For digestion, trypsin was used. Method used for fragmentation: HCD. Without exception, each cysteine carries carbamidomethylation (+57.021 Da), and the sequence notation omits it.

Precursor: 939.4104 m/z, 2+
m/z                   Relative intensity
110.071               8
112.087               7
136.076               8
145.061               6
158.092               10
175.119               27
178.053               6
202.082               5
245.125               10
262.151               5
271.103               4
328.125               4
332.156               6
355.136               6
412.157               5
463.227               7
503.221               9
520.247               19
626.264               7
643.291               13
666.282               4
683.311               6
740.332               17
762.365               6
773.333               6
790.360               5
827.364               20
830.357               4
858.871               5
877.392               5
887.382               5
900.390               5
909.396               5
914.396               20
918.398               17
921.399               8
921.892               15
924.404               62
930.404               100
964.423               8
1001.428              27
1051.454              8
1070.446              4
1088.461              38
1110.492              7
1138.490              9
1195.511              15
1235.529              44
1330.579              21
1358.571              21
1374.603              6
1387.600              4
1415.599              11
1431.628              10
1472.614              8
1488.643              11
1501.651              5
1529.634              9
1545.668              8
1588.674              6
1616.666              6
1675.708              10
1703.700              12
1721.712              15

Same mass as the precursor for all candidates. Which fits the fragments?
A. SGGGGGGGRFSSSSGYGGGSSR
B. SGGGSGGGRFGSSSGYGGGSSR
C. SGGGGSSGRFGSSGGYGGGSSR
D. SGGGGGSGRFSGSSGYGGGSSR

Answer: A
Matches among the b and y ions: 26 for A, 22 for B, 16 for C and 20 for D.

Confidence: 99%
Marked peaks:
y1 175.119
y2 262.151
y5 463.227
y6 520.247
y7 683.311
y8 740.332
y9 827.364
y10 914.396
y11 1001.428
y12 1088.461
y13 1235.529
b2 145.061
b3 202.082
b9 643.291
b10 790.360
b11 877.392
b12 964.423
b13 1051.454
b14 1138.490
b15 1195.511
b16 1358.571
b17 1415.599
b18 1472.614
b19 1529.634
b20 1616.666
b21 1703.700
y1-NH3 158.092
y2-NH3 245.125
y3-NH3 332.156
y6-NH3 503.221
y7-NH3 666.282
y12-H2O 1070.446
y14-NH3 1374.603
y15-NH3 1431.628
y16-NH3 1488.643
y17-NH3 1545.668
y19-NH3^2 830.357
y20-NH3^2 858.871
y21-NH3^2 887.382
b6-H2O 355.136
b7-H2O 412.157
b9-NH3 626.264
b10-NH3 773.333
a10 762.365
a14 1110.492
a16 1330.579
a17 1387.600
a19 1501.651
a20 1588.674
a21 1675.708
p-H2O^2 930.404
Imm-R-NH3 112.087
Imm-Y 136.076